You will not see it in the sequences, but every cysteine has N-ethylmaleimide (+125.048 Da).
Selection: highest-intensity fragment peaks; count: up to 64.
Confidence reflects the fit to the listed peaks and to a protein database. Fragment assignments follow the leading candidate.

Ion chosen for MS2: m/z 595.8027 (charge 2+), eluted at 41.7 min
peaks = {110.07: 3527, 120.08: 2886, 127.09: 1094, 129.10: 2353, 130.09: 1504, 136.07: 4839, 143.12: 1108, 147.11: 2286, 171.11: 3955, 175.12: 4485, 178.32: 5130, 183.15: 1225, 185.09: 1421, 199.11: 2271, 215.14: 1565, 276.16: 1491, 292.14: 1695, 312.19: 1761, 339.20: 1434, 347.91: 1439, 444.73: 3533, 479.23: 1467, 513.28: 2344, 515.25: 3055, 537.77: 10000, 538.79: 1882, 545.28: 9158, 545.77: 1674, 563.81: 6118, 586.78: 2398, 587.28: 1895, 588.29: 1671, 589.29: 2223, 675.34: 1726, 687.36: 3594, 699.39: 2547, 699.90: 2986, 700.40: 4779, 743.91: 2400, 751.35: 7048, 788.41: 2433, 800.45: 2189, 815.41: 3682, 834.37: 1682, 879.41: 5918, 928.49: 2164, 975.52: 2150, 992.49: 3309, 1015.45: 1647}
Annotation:
175.12  y1 +R
588.29  y4 +M(diox)LH
751.35  y5 +Y
992.49  y7 +LQ
545.28  y8^2 +P
199.11  b2 +TP
312.19  b3 +L
879.41  b7
171.11  a2
339.20  PLQ internal
110.07  H immonium
136.07  Y immonium
Likeliest peptide: TPLQYM(diox)LHR
How sure: 0.90
Modified residues: dioxidation on M6
Calculated monoisotopic mass: 1189.5914 Da
Precursor error: -0.4 ppm
Share of listed intensity explained: 34%
Observed mass: 1189.591 Da

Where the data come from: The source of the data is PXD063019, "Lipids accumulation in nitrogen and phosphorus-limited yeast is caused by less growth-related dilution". The study's record names Yarrowia lipolytica and Rhodotorula toruloides. Sample details: strain: IFO0880; material: cells; method: label-free data-dependent acquisition, Orbitrap Fusion Lumos. Digest: trypsin. The technique used to fragment the peptides was HCD.